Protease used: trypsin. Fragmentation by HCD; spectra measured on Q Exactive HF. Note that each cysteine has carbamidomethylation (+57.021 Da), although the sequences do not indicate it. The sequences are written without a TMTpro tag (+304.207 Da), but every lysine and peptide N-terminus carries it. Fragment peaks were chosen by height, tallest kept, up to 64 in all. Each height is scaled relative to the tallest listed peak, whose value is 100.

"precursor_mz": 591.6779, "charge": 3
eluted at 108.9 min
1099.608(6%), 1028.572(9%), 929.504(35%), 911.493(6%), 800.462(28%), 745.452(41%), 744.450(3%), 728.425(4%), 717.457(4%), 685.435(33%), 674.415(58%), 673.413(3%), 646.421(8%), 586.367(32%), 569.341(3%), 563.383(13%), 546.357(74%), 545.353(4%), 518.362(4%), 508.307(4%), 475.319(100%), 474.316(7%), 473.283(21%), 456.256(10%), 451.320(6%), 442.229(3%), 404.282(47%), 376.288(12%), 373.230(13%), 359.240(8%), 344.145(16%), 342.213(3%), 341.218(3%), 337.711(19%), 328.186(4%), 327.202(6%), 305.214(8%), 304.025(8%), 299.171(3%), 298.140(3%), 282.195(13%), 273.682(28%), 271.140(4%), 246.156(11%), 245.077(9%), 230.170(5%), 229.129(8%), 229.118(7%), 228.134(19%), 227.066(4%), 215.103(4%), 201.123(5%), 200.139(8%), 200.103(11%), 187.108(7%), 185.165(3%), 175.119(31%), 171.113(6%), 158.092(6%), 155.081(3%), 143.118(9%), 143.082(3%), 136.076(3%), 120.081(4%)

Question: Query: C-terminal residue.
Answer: R, arginine.

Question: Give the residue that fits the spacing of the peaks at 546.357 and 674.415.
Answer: The residue matching the gap of 128.058 is glutamine (Q), residue mass 128.059.

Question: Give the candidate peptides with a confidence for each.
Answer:
  VAAQAVEDVLNIAR (confident, 99%)

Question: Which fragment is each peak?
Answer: b2 (475.319); b3 (546.357); b4 (674.415); b1 (404.282); b5 (745.452); y8 (929.504); y6 (685.435); y5 (586.367); y1 (175.119); y7 (800.462); y4 (473.283); int(LN) (228.134); int(VED) (344.145); a1 (376.288); y2 (246.156); int(AQ) (200.103); y4-NH3 (456.256); int(AV-CO) (143.118); int(ED) (245.077); y9 (1028.572); int(LN-CO) (200.139); y2-NH3 (229.129); a4 (646.421); cleaved tag (305.214); y3 (359.240); int(DV-CO) (187.108); int(VE) (229.118); y1-NH3 (158.092); y8-H2O (911.493); int(VLN) (327.202); int(AV) (171.113); y10 (1099.608); int(VE-CO) (201.123); int(DV) (215.103); a3 (518.362); b5-NH3 (728.425); a5 (717.457); int(DVL) (328.186); int(ED-H2O) (227.066); int(AAQ) (271.140); int(LNI) (341.218); y5-NH3 (569.341); int(DVLN) (442.229); int(QAV) (299.171); int(AA) (143.082); y3-NH3 (342.213)

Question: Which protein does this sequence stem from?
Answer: NAD kinase 2, mitochondrial (Nadk2, Q1HCL7), residues 309 to 322.

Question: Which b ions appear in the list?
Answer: b1, b2, b3, b4 and b5.

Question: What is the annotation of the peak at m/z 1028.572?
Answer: The peak at m/z 1028.572 belongs to y9, i.e. the last 9 residues (VEDVLNIAR), charge 1+.

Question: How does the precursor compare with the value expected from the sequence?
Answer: Theory gives m/z 591.6778; the error is then +0.1 ppm.